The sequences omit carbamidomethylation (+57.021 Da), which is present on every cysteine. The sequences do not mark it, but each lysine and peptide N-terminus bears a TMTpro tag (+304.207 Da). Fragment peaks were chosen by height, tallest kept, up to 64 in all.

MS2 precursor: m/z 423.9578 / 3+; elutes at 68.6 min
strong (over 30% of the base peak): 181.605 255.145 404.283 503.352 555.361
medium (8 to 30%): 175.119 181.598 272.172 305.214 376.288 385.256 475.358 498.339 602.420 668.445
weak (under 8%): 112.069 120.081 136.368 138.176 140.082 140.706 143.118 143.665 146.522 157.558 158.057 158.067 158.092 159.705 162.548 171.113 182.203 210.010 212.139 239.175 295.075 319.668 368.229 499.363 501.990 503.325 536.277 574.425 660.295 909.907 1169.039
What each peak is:
mz,ion
143.12,LG-CO internal
158.09,y1-NH3
171.11,LG internal
175.12,y1
255.15,y2-NH3
272.17,y2
305.21,whole tag
368.23,y3-NH3
376.29,a1
385.26,y3
404.28,b1
475.36,a2
498.34,y4
503.35,b2
555.36,y5
574.43,a3
602.42,b3
668.45,y6
Best match: VVVLGLLPR
Posterior probability: 99%
Elemental formula: C54[13C]7H109N13[15N]2O13
Calculated mass: 1268.8505 Da
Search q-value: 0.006
Protein: Platelet-activating factor acetylhydrolase IB subunit alpha1 (Pafah1b3, Q61205)
Protein positions: 134-142
Observed mass: 1268.852 Da
Residues the ladder does not order: none

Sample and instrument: Source species: Mus musculus. Sample conditions: multiplex: pooled TMTpro-16plex channels of mixed experimental conditions. Proteins were digested with trypsin. Fragmentation was carried out by HCD, with Orbitrap Eclipse as the instrument.